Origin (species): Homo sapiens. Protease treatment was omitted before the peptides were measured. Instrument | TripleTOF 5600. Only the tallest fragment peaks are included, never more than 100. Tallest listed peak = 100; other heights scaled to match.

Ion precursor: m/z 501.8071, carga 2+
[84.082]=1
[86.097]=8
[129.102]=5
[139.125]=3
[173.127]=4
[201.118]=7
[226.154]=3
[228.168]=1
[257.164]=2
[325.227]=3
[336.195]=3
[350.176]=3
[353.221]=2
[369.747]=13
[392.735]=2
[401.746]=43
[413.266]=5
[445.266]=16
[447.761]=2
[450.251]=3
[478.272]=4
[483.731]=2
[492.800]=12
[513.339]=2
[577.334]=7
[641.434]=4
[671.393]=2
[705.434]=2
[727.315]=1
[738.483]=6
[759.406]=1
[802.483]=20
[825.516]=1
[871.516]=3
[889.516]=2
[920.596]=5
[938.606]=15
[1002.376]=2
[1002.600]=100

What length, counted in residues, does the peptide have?
The peptide is 9 residues long.

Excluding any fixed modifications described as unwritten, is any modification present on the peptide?
Yes, the peptide has oxidation on M7.

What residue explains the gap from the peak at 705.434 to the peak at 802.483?
Observed 97.049, residue mass 97.053, matched to proline (P).

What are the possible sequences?
ISPKVKM(ox)AL 99%

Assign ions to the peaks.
{"immonium K-NH3": 84.082, "immonium L/I": 86.097, "a2": 173.127, "int(PKV)": 325.227, "y3": 350.176, "y6^2": 353.221, "y7-CH4SO^2": 369.747, "y7^2": 401.746, "y8-CH4SO^2": 413.266, "y8^2": 445.266, "y4": 478.272, "p-H2O^2": 492.800, "y5-CH4SO": 513.339, "y5": 577.334, "y6-CH4SO": 641.434, "int(PKVKM(ox)A)": 671.393, "y6": 705.434, "y7": 802.483, "y8-CH4SO": 825.516, "b8": 871.516, "y8": 889.516, "p": 1002.600}

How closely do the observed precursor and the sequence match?
Since the calculated m/z is 501.8044, the error works out to +5.3 ppm.

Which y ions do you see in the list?
y3, y4, y5, y6, y7 and y8.

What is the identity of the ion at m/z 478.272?
The peak at m/z 478.272 is assigned to y4, which represents the last 4 residues (KMAL), charge 1+.